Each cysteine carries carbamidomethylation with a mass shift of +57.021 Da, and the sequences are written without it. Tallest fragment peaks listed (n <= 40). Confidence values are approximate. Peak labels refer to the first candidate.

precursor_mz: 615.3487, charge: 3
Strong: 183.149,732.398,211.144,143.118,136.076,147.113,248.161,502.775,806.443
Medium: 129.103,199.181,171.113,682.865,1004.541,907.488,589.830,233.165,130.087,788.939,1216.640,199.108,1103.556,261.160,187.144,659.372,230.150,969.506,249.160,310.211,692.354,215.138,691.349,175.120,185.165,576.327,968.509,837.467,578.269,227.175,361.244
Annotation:
- 147.11: y1 +K
- 248.16: y2 +T
- 361.24: y3 +I
- 589.83: y11++
- 682.87: y13++ +AD
- 732.40: y14++ +V
- 788.94: y15++ +I
- 837.47: y16++ +P
- 171.11: b2 +GI
- 129.10: y1-H2O
- 130.09: y1-NH3
- 230.15: y2-H2O
- 143.12: a2
- 183.15: internal IP-CO
- 187.14: internal IT-CO
- 211.14: internal IP
- 215.14: internal IT
- 310.21: internal PIV
- 136.08: immonium Y
Candidate sequences: {"GIPIVADGGIRDVGYITK": "90%"}
Elemental formula: C83H138N22O25
Error: +2.1 ppm
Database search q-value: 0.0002
Neutral mass: 1843.024 Da

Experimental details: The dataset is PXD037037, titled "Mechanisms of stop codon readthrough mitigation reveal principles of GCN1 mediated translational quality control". Species listed for the study: Caenorhabditis elegans and Homo sapiens. enzyme=trypsin. Instrument: Q Exactive HF (fragmentation by HCD).